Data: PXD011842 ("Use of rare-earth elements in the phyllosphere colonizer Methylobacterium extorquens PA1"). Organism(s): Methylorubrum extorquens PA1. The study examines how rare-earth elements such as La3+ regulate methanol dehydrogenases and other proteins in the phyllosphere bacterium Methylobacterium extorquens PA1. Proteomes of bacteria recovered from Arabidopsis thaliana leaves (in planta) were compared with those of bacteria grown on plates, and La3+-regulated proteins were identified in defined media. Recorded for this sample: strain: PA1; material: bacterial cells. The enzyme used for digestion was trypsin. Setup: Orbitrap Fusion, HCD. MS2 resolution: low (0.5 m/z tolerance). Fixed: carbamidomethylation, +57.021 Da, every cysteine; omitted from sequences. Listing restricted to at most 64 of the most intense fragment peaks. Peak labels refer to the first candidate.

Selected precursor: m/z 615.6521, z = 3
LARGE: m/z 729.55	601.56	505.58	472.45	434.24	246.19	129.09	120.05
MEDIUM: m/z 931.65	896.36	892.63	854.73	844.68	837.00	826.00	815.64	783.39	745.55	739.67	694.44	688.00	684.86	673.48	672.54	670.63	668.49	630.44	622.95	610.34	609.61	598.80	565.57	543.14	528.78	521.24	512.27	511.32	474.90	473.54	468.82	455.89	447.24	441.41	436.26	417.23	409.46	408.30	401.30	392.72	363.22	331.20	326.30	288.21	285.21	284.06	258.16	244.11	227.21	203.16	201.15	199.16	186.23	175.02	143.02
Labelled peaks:
  175.02 y1
  288.21 y2
  401.30 y3
  472.45 y4
  601.56 y5
  672.54 y6
  729.55 y7
  844.68 y8
  931.65 y9
  815.64 b8
  622.95 b13²⁺
  120.05 F immonium
Peptide call: LGFPDVEGVSDGAEALIR (99%)
Elemental formula: C81H129N21O28
Mass error: +1.6 ppm
Explained intensity: 27%
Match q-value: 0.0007
Source protein: Response regulator (BK022_16090, A0A1S1P436)
Precursor neutral mass: 1843.934 Da
Stretches of unproven order: L1-G8